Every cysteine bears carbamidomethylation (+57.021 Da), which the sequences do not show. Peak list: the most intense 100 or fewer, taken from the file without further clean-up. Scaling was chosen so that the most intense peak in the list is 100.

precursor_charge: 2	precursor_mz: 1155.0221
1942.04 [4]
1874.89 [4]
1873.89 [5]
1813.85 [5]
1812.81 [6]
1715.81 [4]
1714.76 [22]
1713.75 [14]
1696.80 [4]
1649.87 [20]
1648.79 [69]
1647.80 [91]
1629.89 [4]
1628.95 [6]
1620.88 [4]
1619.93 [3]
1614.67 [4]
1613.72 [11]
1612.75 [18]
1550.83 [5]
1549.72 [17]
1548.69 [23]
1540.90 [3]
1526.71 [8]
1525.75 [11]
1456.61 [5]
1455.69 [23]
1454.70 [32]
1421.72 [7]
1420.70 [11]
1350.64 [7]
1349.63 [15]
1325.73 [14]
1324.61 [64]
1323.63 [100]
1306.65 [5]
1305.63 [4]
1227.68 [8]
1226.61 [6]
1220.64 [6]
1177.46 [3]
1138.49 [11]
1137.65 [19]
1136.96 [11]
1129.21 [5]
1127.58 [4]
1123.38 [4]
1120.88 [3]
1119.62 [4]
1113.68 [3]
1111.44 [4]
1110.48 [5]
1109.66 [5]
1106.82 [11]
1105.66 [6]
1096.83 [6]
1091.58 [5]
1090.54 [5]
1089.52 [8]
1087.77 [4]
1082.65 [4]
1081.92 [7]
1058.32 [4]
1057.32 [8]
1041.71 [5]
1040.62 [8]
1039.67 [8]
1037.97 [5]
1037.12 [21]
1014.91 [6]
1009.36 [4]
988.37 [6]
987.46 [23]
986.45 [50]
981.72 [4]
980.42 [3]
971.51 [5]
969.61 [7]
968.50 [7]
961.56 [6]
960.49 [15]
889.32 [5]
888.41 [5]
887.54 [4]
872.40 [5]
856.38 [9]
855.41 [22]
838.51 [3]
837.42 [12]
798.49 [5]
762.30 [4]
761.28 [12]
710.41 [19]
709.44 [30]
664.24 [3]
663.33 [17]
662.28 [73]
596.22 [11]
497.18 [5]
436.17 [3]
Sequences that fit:
#1 VHMEVTSAMPHEAQVPECEK - almost certain, 99%
PTMs: only the fixed ones
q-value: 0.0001
From protein: Apple domain-containing protein (CHLRE_09g397623v5, A0A2K3DEP4)
Location: 157-176
Measured neutral mass: 2308.030 Da
Order not fixed by the main ion series: P16-E17, C18-K20
Ion assignments:
* 436.17 = y3
* 662.28 = y5
* 761.28 = y6
* 889.32 = y7
* 960.49 = y8
* 1089.52 = y9
* 1226.61 = y10
* 1323.63 = y11
* 1454.70 = y12
* 1525.75 = y13
* 1612.75 = y14
* 1713.75 = y15
* 1812.81 = y16
* 971.51 = y17^2+
* 1037.12 = y18^2+
* 1105.66 = y19^2+
* 497.18 = b4
* 596.22 = b5
* 855.41 = b8
* 986.45 = b9
* 1220.64 = b11
* 1349.63 = b12
* 1420.70 = b13
* 1548.69 = b14
* 1647.80 = b15
* 1873.89 = b17
* 872.40 = y7-NH3
* 1305.63 = y11-H2O
* 1306.65 = y11-NH3
* 1696.80 = y15-NH3
* 837.42 = b8-H2O
* 968.50 = b9-H2O
* 663.33 = y5 13C
* 762.30 = y6 13C
* 838.51 = b8-H2O 13C
* 856.38 = b8 13C
* 961.56 = y8 13C
* 987.46 = b9 13C
* 1090.54 = y9 13C
* 1324.61 = y11 13C
* 1350.64 = b12 13C
* 1421.72 = b13 13C
* 1455.69 = y12 13C
* 1526.71 = y13 13C
* 1549.72 = b14 13C
* 1613.72 = y14 13C
* 1648.79 = b15 13C
* 1813.85 = y16 13C
* 1874.89 = b17 13C

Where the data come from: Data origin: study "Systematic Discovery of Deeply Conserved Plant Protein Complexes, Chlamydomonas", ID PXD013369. In terms of species, the sample is from Chlamydomonas reinhardtii. Experimental condition: run type: fraction series; material: whole cells; fraction: 50. Enzymatic digestion was performed using trypsin. The spectra were recorded with CID fragmentation. Low-resolution MS/MS; allow 0.5 m/z on fragment masses.